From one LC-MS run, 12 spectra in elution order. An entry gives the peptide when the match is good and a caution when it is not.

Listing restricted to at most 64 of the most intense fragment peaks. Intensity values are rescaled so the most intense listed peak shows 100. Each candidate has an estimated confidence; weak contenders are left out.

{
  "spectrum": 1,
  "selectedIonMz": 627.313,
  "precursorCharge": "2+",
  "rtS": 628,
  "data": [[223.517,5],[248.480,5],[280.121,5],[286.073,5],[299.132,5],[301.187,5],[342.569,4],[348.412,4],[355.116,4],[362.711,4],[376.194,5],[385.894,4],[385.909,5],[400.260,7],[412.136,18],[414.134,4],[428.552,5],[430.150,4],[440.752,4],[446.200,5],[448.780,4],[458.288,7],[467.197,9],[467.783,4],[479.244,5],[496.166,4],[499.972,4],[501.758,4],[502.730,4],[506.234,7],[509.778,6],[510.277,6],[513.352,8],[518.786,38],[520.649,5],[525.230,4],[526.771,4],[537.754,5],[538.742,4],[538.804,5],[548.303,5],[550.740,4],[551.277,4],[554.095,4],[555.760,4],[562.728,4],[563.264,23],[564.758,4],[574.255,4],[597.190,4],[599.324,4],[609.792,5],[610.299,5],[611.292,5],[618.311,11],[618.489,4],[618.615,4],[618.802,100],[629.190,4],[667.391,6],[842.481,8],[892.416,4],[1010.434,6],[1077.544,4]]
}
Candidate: unknown

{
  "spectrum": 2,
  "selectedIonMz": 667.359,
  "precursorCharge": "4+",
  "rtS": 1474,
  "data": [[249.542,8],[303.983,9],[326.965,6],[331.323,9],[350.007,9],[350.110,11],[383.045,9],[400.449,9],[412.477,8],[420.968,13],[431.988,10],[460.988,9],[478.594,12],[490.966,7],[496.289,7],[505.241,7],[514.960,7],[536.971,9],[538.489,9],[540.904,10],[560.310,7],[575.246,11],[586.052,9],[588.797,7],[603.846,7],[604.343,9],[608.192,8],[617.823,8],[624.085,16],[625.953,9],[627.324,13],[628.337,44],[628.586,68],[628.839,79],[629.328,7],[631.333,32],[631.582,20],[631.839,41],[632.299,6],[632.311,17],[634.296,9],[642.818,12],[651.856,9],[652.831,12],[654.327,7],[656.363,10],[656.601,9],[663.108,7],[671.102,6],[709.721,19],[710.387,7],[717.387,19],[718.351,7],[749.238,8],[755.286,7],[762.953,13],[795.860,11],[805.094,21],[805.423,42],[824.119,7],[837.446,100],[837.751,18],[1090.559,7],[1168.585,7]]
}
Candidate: unidentified

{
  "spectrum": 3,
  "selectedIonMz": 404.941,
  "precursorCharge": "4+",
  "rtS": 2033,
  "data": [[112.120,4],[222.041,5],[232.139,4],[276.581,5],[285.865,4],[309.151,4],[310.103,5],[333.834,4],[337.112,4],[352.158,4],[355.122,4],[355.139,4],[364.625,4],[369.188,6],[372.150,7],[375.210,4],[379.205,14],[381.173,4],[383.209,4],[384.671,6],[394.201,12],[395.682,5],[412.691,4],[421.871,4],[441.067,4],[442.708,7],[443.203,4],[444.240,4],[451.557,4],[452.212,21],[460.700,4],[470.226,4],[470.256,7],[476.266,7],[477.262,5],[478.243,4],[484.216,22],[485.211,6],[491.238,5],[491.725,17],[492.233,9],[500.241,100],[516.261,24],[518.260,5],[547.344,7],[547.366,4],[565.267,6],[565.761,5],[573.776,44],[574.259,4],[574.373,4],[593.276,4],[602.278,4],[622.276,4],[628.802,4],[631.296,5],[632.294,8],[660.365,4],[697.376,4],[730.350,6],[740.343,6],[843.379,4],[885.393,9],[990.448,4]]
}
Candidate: (+57.02)-QADVFPDRDHFGR (confidence 70%); else another sequence or form (confidence 30%)
Peak labels: 232.139 = y2 | 379.205 = y3 | 516.261 = y4 | 631.296 = y5 | 394.201 = y6^2 | 500.241 = y8^2 | 333.834 = y8^3 | 573.776 = y9^2 | 372.150 = b3 | 885.393 = y7-17 | 442.708 = y7-18^2 | 443.203 = y7-17^2 | 491.238 = y8-18^2 | 491.725 = y8-17^2 | 565.267 = y9-17^2 | 355.122 = b3-17 | 369.188 = PDR internal | 484.216 = PDRD internal

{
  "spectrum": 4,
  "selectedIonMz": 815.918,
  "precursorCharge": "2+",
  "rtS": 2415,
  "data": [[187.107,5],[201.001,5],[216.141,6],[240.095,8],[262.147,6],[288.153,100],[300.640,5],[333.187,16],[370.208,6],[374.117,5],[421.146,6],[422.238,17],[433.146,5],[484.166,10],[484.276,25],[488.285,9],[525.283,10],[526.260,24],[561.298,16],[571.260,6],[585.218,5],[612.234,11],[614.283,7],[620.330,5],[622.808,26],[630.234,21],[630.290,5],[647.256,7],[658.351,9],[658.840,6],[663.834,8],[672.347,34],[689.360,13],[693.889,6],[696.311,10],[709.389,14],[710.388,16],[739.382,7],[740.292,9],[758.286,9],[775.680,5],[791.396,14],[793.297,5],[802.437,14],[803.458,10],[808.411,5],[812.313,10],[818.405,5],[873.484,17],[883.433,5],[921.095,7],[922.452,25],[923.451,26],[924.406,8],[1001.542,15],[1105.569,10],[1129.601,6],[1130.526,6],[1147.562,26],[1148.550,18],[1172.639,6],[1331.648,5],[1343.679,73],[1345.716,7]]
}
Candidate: unknown

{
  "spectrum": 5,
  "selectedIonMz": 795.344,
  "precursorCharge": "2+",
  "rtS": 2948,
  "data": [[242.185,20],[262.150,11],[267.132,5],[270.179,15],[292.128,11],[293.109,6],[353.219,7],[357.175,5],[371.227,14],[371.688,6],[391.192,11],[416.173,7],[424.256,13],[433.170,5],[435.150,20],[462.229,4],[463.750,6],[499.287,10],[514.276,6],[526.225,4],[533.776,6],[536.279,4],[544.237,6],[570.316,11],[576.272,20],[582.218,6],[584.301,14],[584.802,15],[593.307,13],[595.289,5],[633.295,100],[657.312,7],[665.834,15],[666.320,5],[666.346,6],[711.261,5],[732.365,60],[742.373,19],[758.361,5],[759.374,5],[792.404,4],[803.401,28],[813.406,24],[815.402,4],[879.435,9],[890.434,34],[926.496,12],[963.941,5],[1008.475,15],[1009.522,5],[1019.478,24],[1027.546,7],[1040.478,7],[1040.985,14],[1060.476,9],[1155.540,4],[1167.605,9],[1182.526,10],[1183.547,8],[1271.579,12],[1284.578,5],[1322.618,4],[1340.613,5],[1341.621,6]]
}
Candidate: (+57.02)-DFDFESANAQFNK (confidence 35%); else another sequence or form (confidence 65%)
Peak labels: 536.279 = y4 | 792.404 = y7 | 879.435 = y8 | 1008.475 = y9 | 1155.540 = y10 | 435.150 = b3 | 582.218 = b4 | 711.261 = b5 | 391.192 = y3-17 | 292.128 = a2

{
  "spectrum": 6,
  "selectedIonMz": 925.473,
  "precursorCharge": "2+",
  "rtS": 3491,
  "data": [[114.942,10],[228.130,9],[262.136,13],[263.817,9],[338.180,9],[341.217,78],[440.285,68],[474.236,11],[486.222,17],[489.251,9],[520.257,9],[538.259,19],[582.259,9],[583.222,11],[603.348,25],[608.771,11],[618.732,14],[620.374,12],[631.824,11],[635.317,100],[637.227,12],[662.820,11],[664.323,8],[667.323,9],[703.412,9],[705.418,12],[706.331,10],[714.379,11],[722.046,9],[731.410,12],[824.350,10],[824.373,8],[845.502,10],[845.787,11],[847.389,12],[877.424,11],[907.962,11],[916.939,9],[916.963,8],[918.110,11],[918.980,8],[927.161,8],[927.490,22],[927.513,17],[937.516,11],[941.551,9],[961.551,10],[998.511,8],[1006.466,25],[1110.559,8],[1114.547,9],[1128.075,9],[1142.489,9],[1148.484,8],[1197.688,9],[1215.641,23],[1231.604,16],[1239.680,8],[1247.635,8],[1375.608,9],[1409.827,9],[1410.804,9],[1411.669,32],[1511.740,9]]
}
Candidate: (+57.02)-GLIVYQLENQPSEFR (confidence 75%); else another sequence or form (confidence 25%)
Peak labels: 538.259 = y4 | 635.317 = y5 | 877.424 = y7 | 1006.466 = y8 | 228.130 = b2 | 341.217 = b3 | 440.285 = b4 | 603.348 = b5 | 731.410 = b6 | 1215.641 = b10 | 520.257 = y4-18 | 714.379 = b6-17 | 1511.740 = b13-17 | 703.412 = a6 | 916.963 = prec-17^2

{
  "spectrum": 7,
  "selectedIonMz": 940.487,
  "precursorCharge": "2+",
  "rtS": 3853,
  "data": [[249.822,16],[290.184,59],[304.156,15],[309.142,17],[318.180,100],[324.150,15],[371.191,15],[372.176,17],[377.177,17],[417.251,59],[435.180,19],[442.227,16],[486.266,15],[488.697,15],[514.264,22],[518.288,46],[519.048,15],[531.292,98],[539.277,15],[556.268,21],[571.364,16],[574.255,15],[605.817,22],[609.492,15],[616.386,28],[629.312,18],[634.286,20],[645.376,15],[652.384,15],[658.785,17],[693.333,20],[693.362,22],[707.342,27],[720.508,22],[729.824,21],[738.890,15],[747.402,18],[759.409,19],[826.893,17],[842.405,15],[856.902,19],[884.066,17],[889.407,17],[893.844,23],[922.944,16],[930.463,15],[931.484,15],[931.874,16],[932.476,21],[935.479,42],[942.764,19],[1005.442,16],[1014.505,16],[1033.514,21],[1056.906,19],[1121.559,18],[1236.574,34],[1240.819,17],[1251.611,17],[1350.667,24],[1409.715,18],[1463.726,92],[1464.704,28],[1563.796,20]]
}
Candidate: (+57.02)-LFVGGLDWSTTQETLR (confidence 75%); else another sequence or form (confidence 25%)
Peak labels: 518.288 = y4 | 747.402 = y6 | 935.479 = y8 | 1121.559 = y9 | 1236.574 = y10 | 1463.726 = y13 | 318.180 = b2 | 417.251 = b3 | 531.292 = b5 | 759.409 = b7 | 1014.505 = b9-18 | 290.184 = a2 | 931.484 = prec-18^2

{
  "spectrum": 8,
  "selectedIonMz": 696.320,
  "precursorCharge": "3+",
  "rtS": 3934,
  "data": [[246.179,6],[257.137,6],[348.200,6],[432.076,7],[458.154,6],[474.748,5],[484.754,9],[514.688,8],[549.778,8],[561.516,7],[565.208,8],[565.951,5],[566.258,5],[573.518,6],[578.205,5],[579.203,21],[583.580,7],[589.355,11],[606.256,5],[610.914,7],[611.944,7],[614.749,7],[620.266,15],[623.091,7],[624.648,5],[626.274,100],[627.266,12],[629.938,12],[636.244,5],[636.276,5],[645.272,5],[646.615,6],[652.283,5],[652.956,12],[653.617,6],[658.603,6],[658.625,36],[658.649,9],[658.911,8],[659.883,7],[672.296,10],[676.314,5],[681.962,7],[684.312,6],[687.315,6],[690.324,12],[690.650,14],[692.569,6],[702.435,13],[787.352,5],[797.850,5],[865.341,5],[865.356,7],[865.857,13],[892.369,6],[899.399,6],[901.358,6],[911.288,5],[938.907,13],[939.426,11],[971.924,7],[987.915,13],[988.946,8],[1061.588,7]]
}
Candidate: IPHFGYC(+57.02)DEIDLTELVK with a calcium ion in place of two protons (+37.947 Da) (unlocalised) (confidence 40%); else another sequence or form (confidence 60%)
Peak labels: 246.179 = y2 | 589.355 = y5 | 702.435 = y6 | 484.754 = y8^2 | 938.907 = y15^2 | 626.274 = y15^3 | 658.625 = y16^3 | 348.200 = b3 | 690.324 = prec-18^3 | 690.650 = prec-17^3

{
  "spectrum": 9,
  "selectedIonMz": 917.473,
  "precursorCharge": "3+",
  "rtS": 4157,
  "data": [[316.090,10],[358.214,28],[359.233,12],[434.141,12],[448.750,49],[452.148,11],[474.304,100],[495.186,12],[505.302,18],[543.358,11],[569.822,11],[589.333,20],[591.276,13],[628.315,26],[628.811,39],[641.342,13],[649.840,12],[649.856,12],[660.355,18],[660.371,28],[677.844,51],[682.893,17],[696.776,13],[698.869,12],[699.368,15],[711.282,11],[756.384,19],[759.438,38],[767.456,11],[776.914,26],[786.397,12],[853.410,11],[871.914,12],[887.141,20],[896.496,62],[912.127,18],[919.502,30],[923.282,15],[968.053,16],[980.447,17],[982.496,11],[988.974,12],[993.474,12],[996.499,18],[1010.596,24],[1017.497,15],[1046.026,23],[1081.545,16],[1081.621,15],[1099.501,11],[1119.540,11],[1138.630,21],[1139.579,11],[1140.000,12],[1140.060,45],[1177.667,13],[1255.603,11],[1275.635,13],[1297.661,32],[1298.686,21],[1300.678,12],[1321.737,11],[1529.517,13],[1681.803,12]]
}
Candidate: (+57.02)-VQAERPDTMLGVVC(+57.02)GALHVADVSLR (confidence 70%); else another sequence or form (confidence 30%)
Peak labels: 474.304 = y4 | 589.333 = y5 | 660.371 = y6 | 759.438 = y7 | 896.496 = y8 | 448.750 = y8^2 | 505.302 = y9^2 | 1297.661 = y12 | 698.869 = y13^2 | 776.914 = y15^2 | 641.342 = b5 | 853.410 = b7 | 1255.603 = b11 | 628.315 = b11^2 | 677.844 = b12^2 | 996.499 = b18^2 | 1046.026 = b19^2 | 1081.545 = b20^2 | 358.214 = y3-17 | 591.276 = b10-17^2 | 628.811 = b11^2+i | 699.368 = y13^2+i

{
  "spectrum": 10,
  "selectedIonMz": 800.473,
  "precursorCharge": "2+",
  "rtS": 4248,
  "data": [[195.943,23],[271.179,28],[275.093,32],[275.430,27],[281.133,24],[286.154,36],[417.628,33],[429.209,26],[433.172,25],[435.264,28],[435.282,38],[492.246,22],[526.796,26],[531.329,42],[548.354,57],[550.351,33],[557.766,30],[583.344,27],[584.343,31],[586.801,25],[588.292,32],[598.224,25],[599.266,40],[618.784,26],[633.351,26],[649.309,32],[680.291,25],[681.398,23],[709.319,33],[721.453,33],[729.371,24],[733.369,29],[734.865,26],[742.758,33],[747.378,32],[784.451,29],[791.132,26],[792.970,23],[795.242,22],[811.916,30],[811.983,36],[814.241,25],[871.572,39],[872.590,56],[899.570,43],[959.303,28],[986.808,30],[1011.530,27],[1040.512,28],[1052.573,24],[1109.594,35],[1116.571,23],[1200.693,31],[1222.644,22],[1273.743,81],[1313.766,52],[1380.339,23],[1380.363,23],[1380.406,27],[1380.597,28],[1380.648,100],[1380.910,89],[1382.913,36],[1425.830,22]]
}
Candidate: (+57.02)-LREC(+57.02)LPLIIFLR (confidence 35%); else another sequence or form (confidence 65%)
Peak labels: 435.264 = y3 | 548.354 = y4 | 871.572 = y7 | 1273.743 = y10 | 729.371 = b5 | 1052.573 = b8 | 526.796 = b8^2 | 583.344 = b9^2 | 1425.830 = b11 | 271.179 = y2-17 | 531.329 = y4-17 | 599.266 = b4-17

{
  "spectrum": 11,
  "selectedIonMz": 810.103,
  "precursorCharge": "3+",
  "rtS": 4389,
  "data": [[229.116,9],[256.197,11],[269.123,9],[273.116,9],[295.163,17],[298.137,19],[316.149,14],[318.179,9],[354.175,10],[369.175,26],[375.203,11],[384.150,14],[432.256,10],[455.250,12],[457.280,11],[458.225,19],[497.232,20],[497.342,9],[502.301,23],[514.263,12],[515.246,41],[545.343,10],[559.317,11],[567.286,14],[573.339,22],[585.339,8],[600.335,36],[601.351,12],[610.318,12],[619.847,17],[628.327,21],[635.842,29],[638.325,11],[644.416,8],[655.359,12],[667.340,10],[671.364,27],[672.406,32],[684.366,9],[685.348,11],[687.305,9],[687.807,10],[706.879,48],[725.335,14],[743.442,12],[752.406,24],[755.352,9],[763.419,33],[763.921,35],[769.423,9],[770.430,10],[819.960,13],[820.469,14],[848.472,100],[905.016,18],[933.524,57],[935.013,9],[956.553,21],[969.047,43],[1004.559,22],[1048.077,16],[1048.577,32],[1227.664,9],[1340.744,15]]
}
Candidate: FVQALLAPC(+57.02)SLRSSPLAPVSGEK isolated at M+1 (confidence 55%); else another sequence or form (confidence 45%)
Peak labels: 1227.664 = y12 | 1340.744 = y13 | 935.013 = y18^2 | 375.203 = b3 | 559.317 = b5 | 672.406 = b6 | 743.442 = b7 | 1004.559 = b19^2 | 1048.077 = b20^2 | 316.149 = y3-17 | 644.416 = a6 | 1048.577 = b20^2+i

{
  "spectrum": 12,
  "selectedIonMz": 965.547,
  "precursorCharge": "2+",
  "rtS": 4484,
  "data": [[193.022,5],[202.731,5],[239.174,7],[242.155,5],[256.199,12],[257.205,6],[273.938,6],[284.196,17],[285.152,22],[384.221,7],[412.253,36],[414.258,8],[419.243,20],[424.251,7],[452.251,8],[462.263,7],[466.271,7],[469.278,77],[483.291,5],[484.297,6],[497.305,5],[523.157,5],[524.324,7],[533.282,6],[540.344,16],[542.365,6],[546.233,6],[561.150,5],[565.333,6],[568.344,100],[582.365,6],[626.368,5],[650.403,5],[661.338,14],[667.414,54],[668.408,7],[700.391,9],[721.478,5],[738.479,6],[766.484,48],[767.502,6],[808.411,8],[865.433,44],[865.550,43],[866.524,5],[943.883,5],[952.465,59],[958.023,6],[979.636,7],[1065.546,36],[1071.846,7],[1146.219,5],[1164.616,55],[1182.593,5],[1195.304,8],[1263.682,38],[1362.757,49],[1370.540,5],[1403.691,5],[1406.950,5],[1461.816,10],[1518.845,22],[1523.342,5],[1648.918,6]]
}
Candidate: (+57.02)-ILQGVVVVLSGFQNPFR (confidence 75%); else another sequence or form (confidence 25%)
Peak labels: 419.243 = y3 | 533.282 = y4 | 661.338 = y5 | 808.411 = y6 | 865.433 = y7 | 952.465 = y8 | 1065.546 = y9 | 1164.616 = y10 | 1263.682 = y11 | 1362.757 = y12 | 1461.816 = y13 | 1518.845 = y14 | 284.196 = b2 | 412.253 = b3 | 469.278 = b4 | 568.344 = b5 | 667.414 = b6 | 766.484 = b7 | 865.550 = b8 | 452.251 = b4-17 | 256.199 = a2 | 384.221 = QGVV internal

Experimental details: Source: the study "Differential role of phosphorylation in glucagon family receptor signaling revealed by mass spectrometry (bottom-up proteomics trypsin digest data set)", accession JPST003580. Sample source (organism): Homo sapiens. Recorded for this sample: strain: FreeStyle 293-F; material: cells; treatment: biotinylated GCGR agonist; dose: 1 µM; time: 10 min. The peptides come from proteins digested with trypsin.